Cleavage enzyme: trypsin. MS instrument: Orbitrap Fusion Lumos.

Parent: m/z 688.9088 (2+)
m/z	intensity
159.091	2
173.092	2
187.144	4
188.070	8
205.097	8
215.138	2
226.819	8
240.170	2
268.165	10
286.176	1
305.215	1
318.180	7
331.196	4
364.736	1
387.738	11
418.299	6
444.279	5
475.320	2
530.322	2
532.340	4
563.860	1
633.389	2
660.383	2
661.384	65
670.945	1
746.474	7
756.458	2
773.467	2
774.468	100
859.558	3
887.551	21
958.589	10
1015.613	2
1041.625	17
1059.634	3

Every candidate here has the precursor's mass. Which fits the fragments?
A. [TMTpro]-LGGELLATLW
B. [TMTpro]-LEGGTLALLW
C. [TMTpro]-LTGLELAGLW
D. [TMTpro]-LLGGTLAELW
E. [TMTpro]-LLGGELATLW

The answer is A, [TMTpro]-LGGELLATLW. Matching b and y ions: 10 for A, 6 for B, 4 for C, 6 for D and 7 for E.

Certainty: 0.95
Ions assigned: 774.468 = b5+ | 661.384 = b4+ | 887.551 = b6+ | 1041.625 = b8-H2O+ | 958.589 = b7+ | 268.165 = internal LAT-H2O | 205.097 = y1+ | 746.474 = a5+ | 318.180 = y2+ | 418.299 = b1+ | 532.340 = b3+ | 187.144 = internal TL-CO | 1059.634 = b8+ | 859.558 = a6+ | 633.389 = a4+ | 756.458 = b5-H2O+ | 475.320 = b2+ | 215.138 = internal TL | 159.091 = imm(W) | 173.092 = internal AT | 286.176 = internal LAT | 305.215 = intact tag